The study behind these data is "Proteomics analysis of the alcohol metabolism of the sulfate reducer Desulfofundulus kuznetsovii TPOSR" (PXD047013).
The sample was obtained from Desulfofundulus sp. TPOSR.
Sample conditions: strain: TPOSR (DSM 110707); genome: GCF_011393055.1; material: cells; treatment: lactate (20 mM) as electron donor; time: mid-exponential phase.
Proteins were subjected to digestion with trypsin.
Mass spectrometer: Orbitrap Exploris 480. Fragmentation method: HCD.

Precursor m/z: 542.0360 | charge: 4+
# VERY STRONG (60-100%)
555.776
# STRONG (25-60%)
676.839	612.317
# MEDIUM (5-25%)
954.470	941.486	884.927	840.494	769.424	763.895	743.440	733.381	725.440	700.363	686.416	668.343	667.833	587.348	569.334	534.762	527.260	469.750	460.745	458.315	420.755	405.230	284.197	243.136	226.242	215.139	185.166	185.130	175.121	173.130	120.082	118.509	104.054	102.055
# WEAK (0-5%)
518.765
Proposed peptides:
#1 IAVLGDMLELGDEAQAAHRR [confident]
Share of listed intensity explained: 68%
Peak labels: 102.055 (Imm-E), 104.054 (Imm-M), 175.121 (y1), 185.130 (b2), 215.139 (int. LE-CO), 243.136 (int. LE), 284.197 (b3), 405.230 (y7++), 460.745 (y8-H2O++), 469.750 (y8++), 527.260 (y9++), 555.776 (y10++), 569.334 (b6), 612.317 (y11++), 667.833 (y12-H2O++), 676.839 (y12++), 733.381 (y13++), 884.927 (y16++)